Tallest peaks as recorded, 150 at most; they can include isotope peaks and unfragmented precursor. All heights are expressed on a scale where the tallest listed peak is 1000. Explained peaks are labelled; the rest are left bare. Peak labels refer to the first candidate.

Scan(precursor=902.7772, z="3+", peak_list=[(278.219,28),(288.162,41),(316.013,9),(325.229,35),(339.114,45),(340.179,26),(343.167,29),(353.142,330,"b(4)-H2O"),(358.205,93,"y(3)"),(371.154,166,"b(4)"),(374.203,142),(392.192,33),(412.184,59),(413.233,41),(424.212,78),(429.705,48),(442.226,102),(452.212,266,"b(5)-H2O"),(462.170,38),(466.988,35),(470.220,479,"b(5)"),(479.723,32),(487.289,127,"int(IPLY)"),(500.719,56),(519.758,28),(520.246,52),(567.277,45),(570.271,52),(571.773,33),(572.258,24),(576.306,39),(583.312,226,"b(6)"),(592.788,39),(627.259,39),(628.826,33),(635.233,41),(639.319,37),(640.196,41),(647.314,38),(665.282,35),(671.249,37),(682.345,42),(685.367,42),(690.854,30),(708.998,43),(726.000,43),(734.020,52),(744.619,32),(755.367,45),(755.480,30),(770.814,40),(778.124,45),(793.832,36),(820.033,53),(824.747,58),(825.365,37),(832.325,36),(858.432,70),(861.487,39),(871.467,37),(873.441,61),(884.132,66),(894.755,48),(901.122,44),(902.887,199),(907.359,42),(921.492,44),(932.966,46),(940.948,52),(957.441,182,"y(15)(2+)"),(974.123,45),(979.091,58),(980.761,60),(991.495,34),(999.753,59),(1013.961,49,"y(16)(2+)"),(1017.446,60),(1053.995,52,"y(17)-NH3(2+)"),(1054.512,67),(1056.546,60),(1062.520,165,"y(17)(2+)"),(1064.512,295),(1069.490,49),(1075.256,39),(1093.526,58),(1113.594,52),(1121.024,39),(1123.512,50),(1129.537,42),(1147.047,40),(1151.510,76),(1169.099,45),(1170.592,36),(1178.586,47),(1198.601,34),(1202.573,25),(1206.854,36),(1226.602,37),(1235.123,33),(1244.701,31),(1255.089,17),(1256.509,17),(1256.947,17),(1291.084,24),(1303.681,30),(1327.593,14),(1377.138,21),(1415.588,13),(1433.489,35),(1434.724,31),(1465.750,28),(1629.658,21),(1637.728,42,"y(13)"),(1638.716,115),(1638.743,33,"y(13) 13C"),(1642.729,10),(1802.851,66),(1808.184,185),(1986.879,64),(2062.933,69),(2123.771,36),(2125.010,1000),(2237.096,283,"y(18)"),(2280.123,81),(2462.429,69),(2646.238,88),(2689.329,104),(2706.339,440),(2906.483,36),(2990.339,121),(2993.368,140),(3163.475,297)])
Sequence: (+26)-AGDTVIPLYIPQC(cam)GEC(cam)KFC(cam)LNPK
Chance of being right: 40%
Competing matches: something else [60%]

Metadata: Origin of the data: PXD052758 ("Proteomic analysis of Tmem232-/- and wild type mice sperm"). The sample was obtained from Mus musculus. Digest: trypsin. The instrument in this experiment was timsTOF Pro. Charge deconvolution was applied to those fragments whose charge was readable.